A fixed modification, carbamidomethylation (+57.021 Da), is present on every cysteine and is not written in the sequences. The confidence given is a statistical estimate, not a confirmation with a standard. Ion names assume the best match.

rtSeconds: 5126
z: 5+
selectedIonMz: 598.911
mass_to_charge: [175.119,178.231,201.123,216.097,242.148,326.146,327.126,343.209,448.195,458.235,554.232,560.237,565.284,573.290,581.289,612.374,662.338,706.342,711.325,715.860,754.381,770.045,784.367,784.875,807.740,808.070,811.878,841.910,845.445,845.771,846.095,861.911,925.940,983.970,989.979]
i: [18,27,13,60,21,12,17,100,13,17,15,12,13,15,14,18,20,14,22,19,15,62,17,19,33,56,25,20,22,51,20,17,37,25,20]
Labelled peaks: 175.119: y_1 | 343.209: y_3 | 458.235: y_4 | 754.381: y_12^2 | 811.878: y_13^2 | 925.940: y_15^2 | 989.979: y_16^2 | 770.045: y_19^3 | 807.740: y_20^3 | 845.445: y_21^3 | 242.148: b_2 | 201.123: internal-LS | 216.097: internal-QS | 808.070: y_20^3 iso1
Top candidate: LQSQLLSIEKEVDEYKNFRPDDPAR, 90%
Elemental formula: C131H208N36O44 | Calculated monoisotopic mass: 2989.5145 Da | Matched intensity: 55% | Bonds covered: 11 of 24 | Species: Mus musculus | Residues whose order the peaks leave open: L1-Q2, S3-Q4, S7-E9, E11-V12, E14-D21, P23-A24

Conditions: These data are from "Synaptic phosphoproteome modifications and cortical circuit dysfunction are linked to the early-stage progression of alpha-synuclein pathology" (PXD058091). The sample was taken from Mus musculus. Digestion: trypsin. Peptides were fragmented with HCD and the spectra were recorded on Orbitrap Fusion Lumos.